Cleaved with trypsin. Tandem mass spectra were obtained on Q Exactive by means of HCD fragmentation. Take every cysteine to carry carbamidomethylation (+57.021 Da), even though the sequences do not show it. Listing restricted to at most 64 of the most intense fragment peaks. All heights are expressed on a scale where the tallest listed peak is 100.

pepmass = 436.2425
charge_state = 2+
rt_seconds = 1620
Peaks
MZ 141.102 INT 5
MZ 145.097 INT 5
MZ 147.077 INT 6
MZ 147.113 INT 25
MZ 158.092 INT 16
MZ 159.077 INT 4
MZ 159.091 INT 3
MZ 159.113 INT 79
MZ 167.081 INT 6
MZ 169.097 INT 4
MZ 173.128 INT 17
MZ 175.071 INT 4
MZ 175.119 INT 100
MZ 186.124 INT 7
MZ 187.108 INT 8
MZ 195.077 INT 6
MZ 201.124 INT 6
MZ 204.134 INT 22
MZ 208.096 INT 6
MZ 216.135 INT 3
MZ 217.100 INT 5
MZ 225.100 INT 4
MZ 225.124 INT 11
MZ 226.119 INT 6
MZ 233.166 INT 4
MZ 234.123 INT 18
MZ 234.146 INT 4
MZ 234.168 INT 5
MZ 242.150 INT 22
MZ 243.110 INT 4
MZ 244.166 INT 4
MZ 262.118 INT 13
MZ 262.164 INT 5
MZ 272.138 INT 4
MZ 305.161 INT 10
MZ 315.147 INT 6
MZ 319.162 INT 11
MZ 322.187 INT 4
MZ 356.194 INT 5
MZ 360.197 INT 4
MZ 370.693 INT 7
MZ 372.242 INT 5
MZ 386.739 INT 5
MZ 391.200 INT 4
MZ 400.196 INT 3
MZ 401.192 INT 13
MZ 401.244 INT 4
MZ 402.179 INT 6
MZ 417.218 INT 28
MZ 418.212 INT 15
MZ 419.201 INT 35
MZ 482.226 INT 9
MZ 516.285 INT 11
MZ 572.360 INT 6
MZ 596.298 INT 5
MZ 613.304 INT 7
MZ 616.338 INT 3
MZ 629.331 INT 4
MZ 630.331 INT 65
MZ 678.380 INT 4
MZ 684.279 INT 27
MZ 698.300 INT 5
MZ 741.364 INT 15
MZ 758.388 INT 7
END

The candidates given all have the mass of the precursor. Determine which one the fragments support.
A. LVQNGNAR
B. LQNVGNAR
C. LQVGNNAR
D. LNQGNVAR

B.

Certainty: near certain
Fragment ions:
175.12: y1
630.33: y6
417.22: y4
242.15: b2
158.09: y1-NH3
741.36: y7-NH3
225.12: b2-NH3
516.29: y5
613.30: y6-NH3
758.39: y7
356.19: b3
360.20: y3
243.11: int(GNA)
400.20: y4-NH3